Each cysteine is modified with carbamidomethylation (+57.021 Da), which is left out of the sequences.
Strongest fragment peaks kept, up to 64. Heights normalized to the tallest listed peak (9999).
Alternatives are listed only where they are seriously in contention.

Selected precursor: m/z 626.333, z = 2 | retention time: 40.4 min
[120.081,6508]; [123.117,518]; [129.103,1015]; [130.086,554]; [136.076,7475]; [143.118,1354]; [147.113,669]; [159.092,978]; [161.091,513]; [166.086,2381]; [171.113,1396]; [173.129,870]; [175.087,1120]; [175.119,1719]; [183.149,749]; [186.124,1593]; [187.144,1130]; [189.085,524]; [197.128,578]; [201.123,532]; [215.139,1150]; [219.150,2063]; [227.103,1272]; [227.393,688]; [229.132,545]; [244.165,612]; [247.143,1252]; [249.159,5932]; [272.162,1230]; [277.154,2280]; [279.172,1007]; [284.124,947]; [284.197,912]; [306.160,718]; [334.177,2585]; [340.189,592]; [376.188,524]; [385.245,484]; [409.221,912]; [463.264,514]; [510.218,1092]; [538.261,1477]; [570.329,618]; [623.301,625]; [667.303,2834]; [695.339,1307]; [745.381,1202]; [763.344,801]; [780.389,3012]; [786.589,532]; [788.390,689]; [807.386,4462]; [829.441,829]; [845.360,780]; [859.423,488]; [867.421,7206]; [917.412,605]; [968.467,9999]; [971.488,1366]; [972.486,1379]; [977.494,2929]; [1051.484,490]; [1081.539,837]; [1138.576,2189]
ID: LGITSLEEYAR, probability 0.99
PTMs: none; Molecular formula: C55H90N14O19; Calculated monoisotopic mass: 1250.6507 Da; Intensity explained: 40%; Backbone bonds with an ion: 9 of 10; Protein match: UPF0759 protein YecE (yecE, Q8XCI6); Protein's organism: Escherichia coli; Neutral mass: 1250.651 Da
Peak annotations: 136.076 Imm-Y, 143.118 a2, 171.113 b2, 175.119 y1, 229.132 y2-NH3, 272.162 int GIT, 284.197 b3, 385.245 b4, 409.221 y3, 538.261 y4, 667.303 y5, 780.389 y6, 867.421 y7, 968.467 y8, 1138.576 y10

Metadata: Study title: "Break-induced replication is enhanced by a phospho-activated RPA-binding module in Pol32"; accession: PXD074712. Species listed for the study: Escherichia coli and Saccharomyces cerevisiae. Proteolysis: trypsin. Spectra were recorded on Orbitrap Exploris 480 using HCD fragmentation.